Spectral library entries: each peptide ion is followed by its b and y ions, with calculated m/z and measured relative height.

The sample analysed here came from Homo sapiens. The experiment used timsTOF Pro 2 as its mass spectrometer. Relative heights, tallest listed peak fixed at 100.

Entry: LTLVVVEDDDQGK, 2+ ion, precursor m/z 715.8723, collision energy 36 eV
328.223	94	b3
427.292	79	b4
447.220	77	y4
526.360	98	b5
562.247	100	y5
625.428	92	b6
806.316	56	y7
905.385	100	y8
1004.453	77	y9
1103.521	79	y10
1216.606	83	y11

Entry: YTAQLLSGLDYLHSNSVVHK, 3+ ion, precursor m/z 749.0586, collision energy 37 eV
383.240	39	y3
454.241	57	y8++
464.214	63	b4
683.383	43	y6
734.881	100	y13++
770.416	52	y7
778.397	89	y14++
834.939	86	y15++
882.434	22	b16++
891.481	82	y16++
907.474	50	y8
947.520	42	b9
955.510	52	y17++
991.029	46	y18++
1020.559	26	y9

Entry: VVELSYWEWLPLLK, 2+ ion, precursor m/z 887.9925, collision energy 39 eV
199.144	100	b2
328.187	54	b3
470.334	78	y4
528.303	50	b5
583.418	65	y5
691.366	65	b6
769.497	36	y6
877.445	51	b7
898.540	45	y7
1006.488	26	b8
1084.619	66	y8
1247.682	11	y9
1305.651	44	b10
1334.714	10	y10
1447.798	58	y11

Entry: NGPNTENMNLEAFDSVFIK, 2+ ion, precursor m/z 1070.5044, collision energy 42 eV
407.265	68	y3
506.334	26	y4
593.366	44	y5
613.258	43	b6
708.393	100	y6
855.461	81	y7
926.498	51	y8
972.384	23	b9
1055.541	44	y9
1085.468	10	b10
1168.625	26	y10
1214.511	11	b11

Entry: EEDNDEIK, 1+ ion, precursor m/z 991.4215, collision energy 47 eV
389.239	71	y3
504.266	100	y4
603.189	82	b5
618.309	61	y5
732.232	75	b6

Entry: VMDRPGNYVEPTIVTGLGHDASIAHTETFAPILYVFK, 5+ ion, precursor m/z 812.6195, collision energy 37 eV
294.181	26	y2
385.684	66	b7++
393.250	66	y3
440.271	49	y7++
467.216	64	b8++
502.244	33	b4
516.750	100	b9++
581.271	6	b10++
669.397	32	y5
680.322	15	b12++
770.361	76	b7
782.481	46	y6
783.422	29	y13++
786.398	46	b14++
879.534	80	y7
918.998	65	y16++
933.425	44	b8
950.571	25	y8
1032.493	26	b9
1080.560	33	y19++
1097.639	11	y9
1109.071	27	y20++
1161.536	26	b10
1165.613	35	y21++
1194.123	31	y22++
1198.687	30	y10
1244.647	38	y23++
1294.181	53	y24++
1327.730	25	y11
1401.247	24	y26++
1428.777	40	y12
1565.836	6	y13

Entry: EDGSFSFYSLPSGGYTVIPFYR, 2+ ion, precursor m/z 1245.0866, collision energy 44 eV
582.303	100	y4
695.388	49	y5
933.362	40	b8
1058.567	54	y8
1172.610	37	y10
1356.695	69	y12

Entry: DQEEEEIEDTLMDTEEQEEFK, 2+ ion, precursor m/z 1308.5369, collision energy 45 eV
244.093	50	b2
552.266	8	y4
680.325	44	y5
760.263	100	b6
809.368	26	y6
873.347	40	b7
938.410	17	y7
1002.390	55	b8
1039.458	39	y8
1154.485	35	y9
1218.464	39	b10
1285.525	29	y10
1398.609	21	y11
1499.657	41	y12

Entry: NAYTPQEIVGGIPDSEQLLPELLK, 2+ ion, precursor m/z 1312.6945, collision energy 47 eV
450.198	76	b4
599.376	66	y5
712.460	100	y6
1016.505	45	b9
1243.632	54	b12
1381.757	72	y12

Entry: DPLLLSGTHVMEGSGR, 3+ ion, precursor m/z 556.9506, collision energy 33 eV
319.172	52	y3
326.171	59	b3
376.194	90	y4
436.706	87	y8++
439.255	46	b4
505.237	64	y5
559.256	70	y11++
615.798	100	y12++
636.277	71	y6
672.340	40	y13++
728.882	87	y14++
735.345	40	y7
797.440	25	b8
872.404	70	y8
934.499	23	b9
973.452	28	y9
1117.505	53	y11
1230.590	27	y12
1343.674	21	y13

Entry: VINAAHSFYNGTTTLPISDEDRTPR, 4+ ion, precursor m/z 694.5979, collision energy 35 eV
265.164	32	y4++
327.203	55	b3
373.219	66	y3
387.199	52	y6++
488.228	42	y8++
529.320	66	y4
544.770	51	y9++
559.275	50	b10++
593.297	100	y10++
606.336	64	b6
649.839	92	y11++
693.368	39	b7
700.362	43	y12++
750.886	22	y13++
773.390	8	y6
801.410	62	y14++
829.921	54	y15++
840.436	46	b8
888.417	32	y7
968.474	70	y17++
975.449	52	y8
1003.500	6	b9
1042.008	52	y18++
1085.524	52	y19++
1117.542	20	b10
1154.054	41	y20++
1185.586	15	y10
1189.572	43	y21++
1275.612	13	b12